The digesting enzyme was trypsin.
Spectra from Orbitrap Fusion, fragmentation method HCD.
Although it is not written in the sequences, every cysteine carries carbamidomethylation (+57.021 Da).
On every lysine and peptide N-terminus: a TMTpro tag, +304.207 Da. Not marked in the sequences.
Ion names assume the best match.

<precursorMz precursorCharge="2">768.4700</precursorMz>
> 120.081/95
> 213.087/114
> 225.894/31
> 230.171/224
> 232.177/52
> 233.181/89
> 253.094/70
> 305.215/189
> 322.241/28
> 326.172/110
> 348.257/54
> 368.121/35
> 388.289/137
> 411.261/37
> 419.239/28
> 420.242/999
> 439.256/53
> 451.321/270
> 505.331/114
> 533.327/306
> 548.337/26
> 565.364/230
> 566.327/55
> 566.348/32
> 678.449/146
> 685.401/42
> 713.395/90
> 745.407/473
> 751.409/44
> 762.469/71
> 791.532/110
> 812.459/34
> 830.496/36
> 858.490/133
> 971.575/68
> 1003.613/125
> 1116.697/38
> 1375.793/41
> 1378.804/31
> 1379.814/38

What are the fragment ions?
y1+ +K: 451.321
y2+ +N: 565.364
y3+ +L: 678.449
y4+ +I: 791.532
y6+ +PD: 1003.613
y7+ +L: 1116.697
b1+ +D: 420.242
b2+ +L: 533.327
b4+ +PD: 745.407
b5+ +I: 858.490
b6+ +L: 971.575
y2-NH3+: 548.337
a2+: 505.331
a5+: 830.496
int(PD): 213.087
int(LPD): 326.172
int(LPDI): 439.256
cleaved tag: 305.215

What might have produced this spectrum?
1. DLPDILNK (prob. 99%)

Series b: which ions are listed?
b1, b2, b4, b5 and b6.